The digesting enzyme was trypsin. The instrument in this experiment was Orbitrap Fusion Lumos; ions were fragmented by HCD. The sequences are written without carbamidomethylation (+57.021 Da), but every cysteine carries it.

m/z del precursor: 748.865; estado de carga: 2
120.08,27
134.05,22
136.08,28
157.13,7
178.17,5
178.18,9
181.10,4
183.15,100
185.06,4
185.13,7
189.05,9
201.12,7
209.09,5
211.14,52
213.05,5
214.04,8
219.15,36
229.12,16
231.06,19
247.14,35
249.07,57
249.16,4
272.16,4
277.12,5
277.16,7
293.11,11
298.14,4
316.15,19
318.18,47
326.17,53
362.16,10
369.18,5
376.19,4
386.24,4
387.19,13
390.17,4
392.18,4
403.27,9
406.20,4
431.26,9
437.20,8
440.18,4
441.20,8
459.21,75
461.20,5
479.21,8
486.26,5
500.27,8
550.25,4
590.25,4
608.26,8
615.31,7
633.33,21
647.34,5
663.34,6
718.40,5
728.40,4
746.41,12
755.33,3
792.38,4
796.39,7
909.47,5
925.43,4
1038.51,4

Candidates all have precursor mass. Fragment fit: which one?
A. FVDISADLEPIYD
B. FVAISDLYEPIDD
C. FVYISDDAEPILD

FVAISDLYEPIDD (B). Per candidate, the matched b and y ions number 3 for A, 11 for B and 2 for C.

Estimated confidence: 99%
Ions assigned: 120.08 imm F, 134.05 y(1)+, 136.08 imm Y, 157.13 internal-AI-CO, 183.15 internal-PI-CO, 185.13 internal-AI, 201.12 internal-IS, 211.14 internal-PI, 219.15 a(2)+, 229.12 internal-DL, 231.06 y(2)-H2O+, 247.14 b(2)+, 249.07 y(2)+, 249.16 internal-LY-CO, 272.16 internal-AIS, 277.16 internal-LY, 293.11 internal-YE, 298.14 internal-ISD-H2O, 316.15 internal-ISD, 318.18 b(3)+, 326.17 internal-PID, 362.16 y(3)+, 387.19 internal-AISD, 390.17 internal-YEP, 392.18 internal-DLY, 403.27 a(4)+, 406.20 internal-LYE, 431.26 b(4)+, 441.20 y(4)-H2O+, 459.21 y(4)+, 479.21 internal-SDLY, 615.31 b(6)-H2O+, 633.33 b(6)+, 728.40 b(7)-H2O+, 746.41 b(7)+, 909.47 b(8)+, 1038.51 b(9)+